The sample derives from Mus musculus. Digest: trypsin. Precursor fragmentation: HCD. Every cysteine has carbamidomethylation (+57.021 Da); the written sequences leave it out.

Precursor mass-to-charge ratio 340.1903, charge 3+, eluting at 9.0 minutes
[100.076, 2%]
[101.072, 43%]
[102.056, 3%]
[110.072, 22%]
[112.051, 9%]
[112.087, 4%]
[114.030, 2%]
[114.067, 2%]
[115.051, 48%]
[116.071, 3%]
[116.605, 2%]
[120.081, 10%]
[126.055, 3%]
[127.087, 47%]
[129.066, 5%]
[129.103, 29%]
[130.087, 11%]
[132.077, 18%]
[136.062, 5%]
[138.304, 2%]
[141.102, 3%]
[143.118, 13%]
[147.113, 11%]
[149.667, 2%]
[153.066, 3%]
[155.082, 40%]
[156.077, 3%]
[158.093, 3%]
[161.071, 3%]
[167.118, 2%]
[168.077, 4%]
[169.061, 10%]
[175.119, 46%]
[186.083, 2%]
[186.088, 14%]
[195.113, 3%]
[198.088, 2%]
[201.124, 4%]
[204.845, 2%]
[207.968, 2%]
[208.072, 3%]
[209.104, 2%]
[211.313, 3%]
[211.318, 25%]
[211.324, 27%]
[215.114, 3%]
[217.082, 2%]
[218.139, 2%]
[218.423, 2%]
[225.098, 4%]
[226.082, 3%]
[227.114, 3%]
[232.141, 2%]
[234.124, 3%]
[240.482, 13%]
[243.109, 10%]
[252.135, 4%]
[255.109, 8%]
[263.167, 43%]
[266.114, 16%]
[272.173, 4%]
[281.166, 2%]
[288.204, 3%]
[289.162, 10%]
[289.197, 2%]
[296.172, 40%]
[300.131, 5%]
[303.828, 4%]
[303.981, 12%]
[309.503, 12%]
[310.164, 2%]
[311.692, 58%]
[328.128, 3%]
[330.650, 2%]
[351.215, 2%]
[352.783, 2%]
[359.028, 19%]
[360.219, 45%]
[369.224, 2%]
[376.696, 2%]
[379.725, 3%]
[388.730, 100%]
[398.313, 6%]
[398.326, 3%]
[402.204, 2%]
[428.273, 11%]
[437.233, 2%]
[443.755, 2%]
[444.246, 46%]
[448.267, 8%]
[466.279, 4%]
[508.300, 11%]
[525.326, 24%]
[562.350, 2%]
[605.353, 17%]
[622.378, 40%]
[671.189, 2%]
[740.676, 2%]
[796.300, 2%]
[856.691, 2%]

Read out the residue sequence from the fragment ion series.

Precursor m/z 340.1903, charge 3+, neutral mass 1017.549 Da.

Reading from the C-terminal end, the y series starts at water plus a proton (19.018):
y1 175.119: +156.101 = R
y3 428.273: +253.154 = maybe P + R; order not shown
y4 525.326: +97.053 = P
y5 622.378: +97.052 = P
Final y -> MH+: 396.18 = a gap (residues unknown)

b series read N-terminus first; origin at a proton (1.007):
b(n) 115.051: +114.044 = perhaps N, or G + G
b(n) 243.109: +128.058 = Q
b(n) 300.131: +57.022 = G

Between the cleavages of b 300.131 and y 622.378, by the precursor mass: 97.05 = P

The steps fix [gap 114.044]QGPPP[gap 253.154]R, where a mass stands for residues that they leave open.

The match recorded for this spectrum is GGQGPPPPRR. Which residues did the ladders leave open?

- GG: calculated 114.043, observed 114.044
- PR: calculated 253.154, observed 253.154
Calculated mass 1017.547 Da; observed 1017.549 Da.

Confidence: 0.99
What each peak is: [(175.119, "y(1)"), (428.273, "y(3)"), (525.326, "y(4)"), (263.167, "y(4)++"), (622.378, "y(5)"), (311.692, "y(5)++"), (360.219, "y(6)++"), (388.730, "y(7)++"), (115.051, "b(2)"), (243.109, "b(3)"), (300.131, "b(4)"), (158.093, "y(1)-NH3"), (508.300, "y(4)-NH3"), (605.353, "y(5)-NH3"), (444.246, "y(8)-NH3++"), (225.098, "b(3)-H2O"), (226.082, "b(3)-NH3"), (215.114, "a(3)"), (127.087, "int. GP-CO"), (155.082, "int. GP"), (167.118, "int. PP-CO"), (186.088, "int. GQ"), (195.113, "int. PP"), (252.135, "int. GPP"), (351.215, "int. PPR"), (448.267, "int. PPPR"), (101.072, "immonium Q"), (112.087, "immonium R-NH3")]